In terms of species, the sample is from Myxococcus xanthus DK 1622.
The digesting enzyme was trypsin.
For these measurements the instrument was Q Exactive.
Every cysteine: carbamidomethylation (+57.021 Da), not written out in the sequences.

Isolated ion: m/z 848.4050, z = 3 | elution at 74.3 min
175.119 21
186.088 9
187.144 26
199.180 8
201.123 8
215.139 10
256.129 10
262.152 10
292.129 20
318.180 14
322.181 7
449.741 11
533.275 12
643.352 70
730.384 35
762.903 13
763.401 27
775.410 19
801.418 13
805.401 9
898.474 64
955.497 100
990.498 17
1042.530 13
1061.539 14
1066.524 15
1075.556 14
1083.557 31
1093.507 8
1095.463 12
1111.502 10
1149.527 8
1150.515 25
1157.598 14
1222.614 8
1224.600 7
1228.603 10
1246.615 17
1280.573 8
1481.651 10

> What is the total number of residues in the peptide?
23 residues in total.

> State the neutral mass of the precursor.
2542.193 Da, found by subtracting 1.00728 from the m/z and multiplying the difference by 3.

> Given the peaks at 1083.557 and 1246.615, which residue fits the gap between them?
The gap comes to 163.058. The residue that fits is tyrosine (Y), residue mass 163.063.

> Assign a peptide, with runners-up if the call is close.
1) FGLYQADTNTWYQGPASPANVSR: near certain

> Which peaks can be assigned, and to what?
  175.119 y1
  186.088 internal QG
  256.129 internal PAS
  262.152 y2
  292.129 internal YQ
  318.180 b3
  322.181 y6++
  449.741 y9++
  533.275 y11-H2O++
  643.352 y6
  730.384 y7
  801.418 y8
  898.474 y9
  955.497 y10
  1066.524 y11-NH3
  1083.557 y11
  1093.507 b10-H2O
  1111.502 b10
  1228.603 y12-H2O
  1246.615 y12
  1280.573 b11-NH3